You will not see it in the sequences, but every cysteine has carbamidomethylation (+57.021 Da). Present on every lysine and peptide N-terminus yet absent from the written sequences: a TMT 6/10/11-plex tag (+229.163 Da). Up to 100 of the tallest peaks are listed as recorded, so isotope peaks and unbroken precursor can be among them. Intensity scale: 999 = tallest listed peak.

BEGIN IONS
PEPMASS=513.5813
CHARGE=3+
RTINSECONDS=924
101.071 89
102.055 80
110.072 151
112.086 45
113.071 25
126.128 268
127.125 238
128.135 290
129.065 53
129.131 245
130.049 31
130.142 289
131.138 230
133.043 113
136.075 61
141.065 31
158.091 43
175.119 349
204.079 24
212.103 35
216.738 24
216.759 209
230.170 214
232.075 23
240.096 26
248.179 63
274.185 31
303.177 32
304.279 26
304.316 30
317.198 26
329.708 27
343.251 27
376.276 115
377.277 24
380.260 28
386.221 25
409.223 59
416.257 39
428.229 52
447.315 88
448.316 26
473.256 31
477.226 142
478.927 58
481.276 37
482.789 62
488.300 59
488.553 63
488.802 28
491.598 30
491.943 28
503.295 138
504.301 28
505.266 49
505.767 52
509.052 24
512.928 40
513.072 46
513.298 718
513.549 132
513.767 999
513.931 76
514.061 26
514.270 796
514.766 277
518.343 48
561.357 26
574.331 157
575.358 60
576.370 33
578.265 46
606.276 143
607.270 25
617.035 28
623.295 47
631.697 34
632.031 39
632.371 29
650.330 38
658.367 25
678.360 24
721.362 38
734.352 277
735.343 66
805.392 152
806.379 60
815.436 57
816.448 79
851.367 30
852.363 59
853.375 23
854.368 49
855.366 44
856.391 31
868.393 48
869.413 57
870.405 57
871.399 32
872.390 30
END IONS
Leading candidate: SCEQACASLQR (confidence 99%)
Modified residues: only the fixed ones
Formula: C57[13C]4H104N19[15N]O22S2
Theoretical neutral mass: 1537.7180 Da
Mass error: +2.6 ppm
Intensity explained: 37%
Cleavages seen: 10 of 10
Annotation:
imm Q: 101.07
imm E: 102.06
imm R-NH3: 112.09
reporter: 126.13
reporter: 127.13
reporter: 128.14
reporter: 129.13
reporter: 130.14
reporter: 131.14
imm C(cam): 133.04
y1-NH3: 158.09
y1: 175.12
intact tag: 230.17
y2: 303.18
b1: 317.20
y3: 416.26
b2: 477.23
y4: 503.30
y4 13C: 504.30
y5: 574.33
b3: 606.28
y6: 734.35
y7: 805.39

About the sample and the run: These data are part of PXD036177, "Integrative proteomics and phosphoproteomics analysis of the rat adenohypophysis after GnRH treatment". Species sampled: Rattus norvegicus. The sample: material: adenohypophysis; multiplexed conditions: negative control and GnRH (gonadorelin) treated. Peptides were produced with trypsin as the protease. Instrument: Q Exactive HF (fragmentation by HCD).